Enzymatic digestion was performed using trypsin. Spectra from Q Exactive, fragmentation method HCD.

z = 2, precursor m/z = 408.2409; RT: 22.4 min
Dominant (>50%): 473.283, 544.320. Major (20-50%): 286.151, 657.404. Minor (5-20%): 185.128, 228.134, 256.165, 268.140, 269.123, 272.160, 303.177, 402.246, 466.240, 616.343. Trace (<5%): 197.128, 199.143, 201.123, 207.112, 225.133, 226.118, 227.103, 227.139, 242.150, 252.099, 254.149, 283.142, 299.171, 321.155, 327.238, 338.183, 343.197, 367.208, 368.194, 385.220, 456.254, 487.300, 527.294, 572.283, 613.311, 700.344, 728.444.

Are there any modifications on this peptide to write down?
No modification to report.

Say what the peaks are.
303.177: y2, 402.246: y3, 473.283: y4, 544.320: y5, 657.404: y6, 728.444: y7, 272.160: b3, 343.197: b4, 286.151: y2-NH3, 385.220: y3-NH3, 456.254: y4-NH3, 527.294: y5-NH3, 254.149: b3-H2O, 185.128: int AL, 228.134: int VQ, 242.150: int AAV, 256.165: int ALA, 299.171: int AVQ

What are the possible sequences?
SALAAVQR
ID confidence: high

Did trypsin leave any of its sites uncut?
There are none.

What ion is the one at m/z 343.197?
The annotation at m/z 343.197 is b4, which stands for the first 4 residues (SALA), charge 1+.

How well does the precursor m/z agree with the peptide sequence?
m/z calculated: 408.2403. Resulting error: +1.4 ppm.

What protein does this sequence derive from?
Uncharacterized protein (LMXM_11_0890, E9ANN3), residues 637 to 644.